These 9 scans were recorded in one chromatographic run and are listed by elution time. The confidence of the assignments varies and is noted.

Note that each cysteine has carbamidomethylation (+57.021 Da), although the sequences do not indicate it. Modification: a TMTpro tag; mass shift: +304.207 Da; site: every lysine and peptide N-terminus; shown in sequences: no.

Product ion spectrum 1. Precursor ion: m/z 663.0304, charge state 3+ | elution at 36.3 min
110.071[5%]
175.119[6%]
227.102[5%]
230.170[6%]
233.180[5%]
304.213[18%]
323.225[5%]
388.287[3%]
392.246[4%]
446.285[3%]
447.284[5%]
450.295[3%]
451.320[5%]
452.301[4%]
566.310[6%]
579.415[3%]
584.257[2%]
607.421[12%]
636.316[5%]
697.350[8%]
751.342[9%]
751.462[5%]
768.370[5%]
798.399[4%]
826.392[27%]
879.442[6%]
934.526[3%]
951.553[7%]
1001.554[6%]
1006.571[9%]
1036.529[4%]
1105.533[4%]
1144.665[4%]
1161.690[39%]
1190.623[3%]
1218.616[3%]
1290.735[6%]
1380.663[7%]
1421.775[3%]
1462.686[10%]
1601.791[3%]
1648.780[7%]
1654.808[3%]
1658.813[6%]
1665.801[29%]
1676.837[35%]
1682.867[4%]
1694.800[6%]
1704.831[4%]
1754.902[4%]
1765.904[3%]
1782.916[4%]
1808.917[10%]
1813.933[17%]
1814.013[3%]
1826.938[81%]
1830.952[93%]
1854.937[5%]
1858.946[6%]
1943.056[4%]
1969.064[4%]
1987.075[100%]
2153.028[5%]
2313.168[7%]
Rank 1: no confident match

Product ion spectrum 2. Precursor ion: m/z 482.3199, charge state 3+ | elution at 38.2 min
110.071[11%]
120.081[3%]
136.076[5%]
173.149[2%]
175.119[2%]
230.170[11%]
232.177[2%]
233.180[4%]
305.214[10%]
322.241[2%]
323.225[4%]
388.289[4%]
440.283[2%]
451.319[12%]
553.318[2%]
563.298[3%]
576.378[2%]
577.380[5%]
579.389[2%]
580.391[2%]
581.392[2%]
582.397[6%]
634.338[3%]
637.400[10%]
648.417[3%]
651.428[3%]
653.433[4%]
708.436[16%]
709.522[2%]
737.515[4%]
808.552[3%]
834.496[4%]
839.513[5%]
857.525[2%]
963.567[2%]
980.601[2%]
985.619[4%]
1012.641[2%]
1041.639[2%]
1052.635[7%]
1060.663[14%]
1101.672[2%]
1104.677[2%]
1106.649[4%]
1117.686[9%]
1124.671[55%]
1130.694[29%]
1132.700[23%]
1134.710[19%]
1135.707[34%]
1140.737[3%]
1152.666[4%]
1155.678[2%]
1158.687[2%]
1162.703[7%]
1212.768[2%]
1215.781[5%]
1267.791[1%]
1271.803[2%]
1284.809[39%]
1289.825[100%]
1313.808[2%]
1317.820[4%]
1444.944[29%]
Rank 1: no peptide assigned

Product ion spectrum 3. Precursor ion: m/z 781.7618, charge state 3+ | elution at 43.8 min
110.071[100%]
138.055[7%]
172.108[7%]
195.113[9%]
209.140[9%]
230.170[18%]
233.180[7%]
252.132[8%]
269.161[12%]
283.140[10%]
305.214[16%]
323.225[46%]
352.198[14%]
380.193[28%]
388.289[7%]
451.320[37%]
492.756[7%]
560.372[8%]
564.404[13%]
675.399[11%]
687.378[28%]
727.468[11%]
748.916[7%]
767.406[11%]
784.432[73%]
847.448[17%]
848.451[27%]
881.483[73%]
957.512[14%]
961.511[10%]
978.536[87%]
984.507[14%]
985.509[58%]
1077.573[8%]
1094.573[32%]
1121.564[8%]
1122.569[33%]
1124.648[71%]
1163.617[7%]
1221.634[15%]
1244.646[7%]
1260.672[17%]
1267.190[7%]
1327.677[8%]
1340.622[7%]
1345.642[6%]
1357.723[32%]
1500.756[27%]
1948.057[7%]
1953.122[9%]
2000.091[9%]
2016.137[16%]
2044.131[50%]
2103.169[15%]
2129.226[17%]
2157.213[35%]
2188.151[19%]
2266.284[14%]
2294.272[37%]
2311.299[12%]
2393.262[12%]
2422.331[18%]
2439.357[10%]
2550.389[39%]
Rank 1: no confident match

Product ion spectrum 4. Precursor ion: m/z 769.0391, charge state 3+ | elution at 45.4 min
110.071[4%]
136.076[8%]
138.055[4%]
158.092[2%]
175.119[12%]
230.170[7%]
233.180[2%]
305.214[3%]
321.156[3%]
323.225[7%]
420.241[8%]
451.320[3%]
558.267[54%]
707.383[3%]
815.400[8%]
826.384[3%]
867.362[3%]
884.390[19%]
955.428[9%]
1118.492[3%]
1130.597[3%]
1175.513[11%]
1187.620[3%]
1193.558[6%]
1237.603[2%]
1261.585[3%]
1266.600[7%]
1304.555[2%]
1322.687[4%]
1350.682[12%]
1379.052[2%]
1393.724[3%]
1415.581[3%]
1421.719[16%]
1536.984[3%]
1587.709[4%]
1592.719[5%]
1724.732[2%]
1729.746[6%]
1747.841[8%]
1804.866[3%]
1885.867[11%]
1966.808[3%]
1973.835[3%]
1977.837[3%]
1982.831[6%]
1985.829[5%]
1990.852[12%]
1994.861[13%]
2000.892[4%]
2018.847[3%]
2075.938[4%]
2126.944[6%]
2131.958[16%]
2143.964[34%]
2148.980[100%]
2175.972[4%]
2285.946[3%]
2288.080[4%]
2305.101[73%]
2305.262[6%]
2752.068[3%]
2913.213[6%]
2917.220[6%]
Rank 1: no confident match

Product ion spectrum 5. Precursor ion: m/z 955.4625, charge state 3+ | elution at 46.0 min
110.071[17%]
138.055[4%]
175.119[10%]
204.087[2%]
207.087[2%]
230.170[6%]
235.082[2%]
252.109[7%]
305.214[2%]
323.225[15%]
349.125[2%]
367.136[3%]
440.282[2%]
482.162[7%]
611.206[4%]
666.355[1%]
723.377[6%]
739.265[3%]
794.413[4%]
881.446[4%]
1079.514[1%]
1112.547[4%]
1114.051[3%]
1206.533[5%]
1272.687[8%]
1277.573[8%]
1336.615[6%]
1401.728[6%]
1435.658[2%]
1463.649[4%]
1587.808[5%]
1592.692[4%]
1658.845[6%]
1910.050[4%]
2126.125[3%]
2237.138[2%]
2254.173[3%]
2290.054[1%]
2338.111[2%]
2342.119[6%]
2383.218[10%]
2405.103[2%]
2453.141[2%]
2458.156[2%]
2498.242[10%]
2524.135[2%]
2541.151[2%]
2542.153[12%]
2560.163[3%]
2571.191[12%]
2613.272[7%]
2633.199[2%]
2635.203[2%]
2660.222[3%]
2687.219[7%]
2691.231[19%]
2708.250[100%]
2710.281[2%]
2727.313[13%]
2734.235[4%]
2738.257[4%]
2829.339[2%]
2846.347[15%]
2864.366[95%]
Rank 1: unidentified

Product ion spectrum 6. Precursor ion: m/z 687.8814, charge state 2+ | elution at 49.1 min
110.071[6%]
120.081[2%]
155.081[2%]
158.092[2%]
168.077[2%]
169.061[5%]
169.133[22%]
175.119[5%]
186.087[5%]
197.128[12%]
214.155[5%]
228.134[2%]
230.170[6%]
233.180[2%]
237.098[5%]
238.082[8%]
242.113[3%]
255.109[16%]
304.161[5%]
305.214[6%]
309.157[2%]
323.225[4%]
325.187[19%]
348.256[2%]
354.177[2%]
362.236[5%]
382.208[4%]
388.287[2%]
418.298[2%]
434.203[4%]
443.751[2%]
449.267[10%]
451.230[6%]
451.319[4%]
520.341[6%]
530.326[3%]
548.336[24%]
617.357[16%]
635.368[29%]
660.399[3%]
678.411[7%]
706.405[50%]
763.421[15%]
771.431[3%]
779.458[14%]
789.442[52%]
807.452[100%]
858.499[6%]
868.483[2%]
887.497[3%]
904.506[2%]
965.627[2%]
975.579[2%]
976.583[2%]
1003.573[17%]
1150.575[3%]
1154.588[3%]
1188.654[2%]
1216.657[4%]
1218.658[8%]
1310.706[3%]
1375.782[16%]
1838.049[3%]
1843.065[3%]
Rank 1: no peptide assigned

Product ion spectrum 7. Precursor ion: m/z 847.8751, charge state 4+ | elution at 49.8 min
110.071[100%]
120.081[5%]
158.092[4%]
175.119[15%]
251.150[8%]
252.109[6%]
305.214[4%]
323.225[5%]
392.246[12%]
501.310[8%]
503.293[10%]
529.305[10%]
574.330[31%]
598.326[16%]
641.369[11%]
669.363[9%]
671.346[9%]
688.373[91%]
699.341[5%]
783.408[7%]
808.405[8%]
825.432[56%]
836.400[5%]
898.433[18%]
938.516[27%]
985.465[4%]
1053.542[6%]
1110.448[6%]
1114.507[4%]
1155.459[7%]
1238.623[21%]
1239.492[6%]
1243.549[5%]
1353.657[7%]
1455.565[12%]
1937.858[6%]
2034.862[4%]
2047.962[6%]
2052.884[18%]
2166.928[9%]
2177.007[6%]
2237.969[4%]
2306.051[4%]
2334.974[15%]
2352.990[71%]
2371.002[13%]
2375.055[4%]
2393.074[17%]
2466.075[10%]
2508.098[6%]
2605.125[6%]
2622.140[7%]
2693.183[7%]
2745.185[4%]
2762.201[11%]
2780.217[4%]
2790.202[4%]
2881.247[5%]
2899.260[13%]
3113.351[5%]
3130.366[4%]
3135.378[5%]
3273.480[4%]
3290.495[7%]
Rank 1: unassigned

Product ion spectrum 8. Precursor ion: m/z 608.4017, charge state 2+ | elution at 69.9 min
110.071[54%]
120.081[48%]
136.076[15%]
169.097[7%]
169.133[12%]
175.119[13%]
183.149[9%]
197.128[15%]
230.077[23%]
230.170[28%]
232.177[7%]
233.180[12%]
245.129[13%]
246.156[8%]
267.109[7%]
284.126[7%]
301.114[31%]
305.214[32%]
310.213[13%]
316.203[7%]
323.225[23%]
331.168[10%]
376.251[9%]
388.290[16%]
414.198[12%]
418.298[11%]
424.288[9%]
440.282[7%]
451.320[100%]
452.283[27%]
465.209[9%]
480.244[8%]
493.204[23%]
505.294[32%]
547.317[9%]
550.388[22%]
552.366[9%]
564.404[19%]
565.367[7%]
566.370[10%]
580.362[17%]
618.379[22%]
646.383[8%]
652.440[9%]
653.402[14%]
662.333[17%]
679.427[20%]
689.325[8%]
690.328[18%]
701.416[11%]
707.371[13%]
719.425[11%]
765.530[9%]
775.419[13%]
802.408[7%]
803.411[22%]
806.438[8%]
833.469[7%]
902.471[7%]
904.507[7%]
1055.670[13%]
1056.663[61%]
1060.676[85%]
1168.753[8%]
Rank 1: unassigned

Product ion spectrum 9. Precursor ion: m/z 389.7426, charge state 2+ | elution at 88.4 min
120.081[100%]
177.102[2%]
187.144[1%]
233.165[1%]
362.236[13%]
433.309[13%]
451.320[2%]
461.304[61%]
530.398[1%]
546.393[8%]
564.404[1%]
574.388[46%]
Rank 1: no confident match

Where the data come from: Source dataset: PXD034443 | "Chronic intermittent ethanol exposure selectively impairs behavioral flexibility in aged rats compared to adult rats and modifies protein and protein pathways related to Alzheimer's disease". organism=Rattus norvegicus. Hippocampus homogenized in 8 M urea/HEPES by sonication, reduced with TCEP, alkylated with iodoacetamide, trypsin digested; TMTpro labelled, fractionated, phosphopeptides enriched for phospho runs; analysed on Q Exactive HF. Digestion protease: trypsin. Measured on Q Exactive HF.